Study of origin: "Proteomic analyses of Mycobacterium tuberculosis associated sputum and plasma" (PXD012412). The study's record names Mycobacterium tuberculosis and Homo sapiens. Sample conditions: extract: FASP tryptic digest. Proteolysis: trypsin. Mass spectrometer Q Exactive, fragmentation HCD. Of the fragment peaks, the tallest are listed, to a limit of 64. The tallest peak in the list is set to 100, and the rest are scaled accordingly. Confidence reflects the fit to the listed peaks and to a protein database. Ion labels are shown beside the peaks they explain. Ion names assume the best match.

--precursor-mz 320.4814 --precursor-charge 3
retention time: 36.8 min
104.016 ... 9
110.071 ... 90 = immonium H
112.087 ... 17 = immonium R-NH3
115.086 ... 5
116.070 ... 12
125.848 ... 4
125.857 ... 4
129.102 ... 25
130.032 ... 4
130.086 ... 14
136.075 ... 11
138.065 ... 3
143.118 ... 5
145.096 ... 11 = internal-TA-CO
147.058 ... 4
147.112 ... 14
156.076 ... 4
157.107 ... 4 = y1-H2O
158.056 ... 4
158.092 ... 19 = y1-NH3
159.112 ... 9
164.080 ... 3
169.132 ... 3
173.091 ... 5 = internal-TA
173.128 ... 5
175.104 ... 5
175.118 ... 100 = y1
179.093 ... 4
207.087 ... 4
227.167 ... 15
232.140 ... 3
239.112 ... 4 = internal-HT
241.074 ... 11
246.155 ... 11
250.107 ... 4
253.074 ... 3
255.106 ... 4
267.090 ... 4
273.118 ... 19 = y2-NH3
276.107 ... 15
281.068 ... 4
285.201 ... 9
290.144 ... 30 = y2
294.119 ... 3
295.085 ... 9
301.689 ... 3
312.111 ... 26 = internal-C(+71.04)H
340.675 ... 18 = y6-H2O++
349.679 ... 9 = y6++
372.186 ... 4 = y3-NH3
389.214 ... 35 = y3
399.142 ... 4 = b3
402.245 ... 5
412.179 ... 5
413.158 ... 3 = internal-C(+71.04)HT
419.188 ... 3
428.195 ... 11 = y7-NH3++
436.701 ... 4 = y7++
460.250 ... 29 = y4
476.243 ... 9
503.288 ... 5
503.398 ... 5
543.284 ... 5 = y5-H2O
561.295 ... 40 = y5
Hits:
#1 SC(+71.04)HTAVDR (90%)
Mods: propionamide on C2 | Error: -7.0 ppm | Explained intensity: 63% | Bond coverage: 7 of 7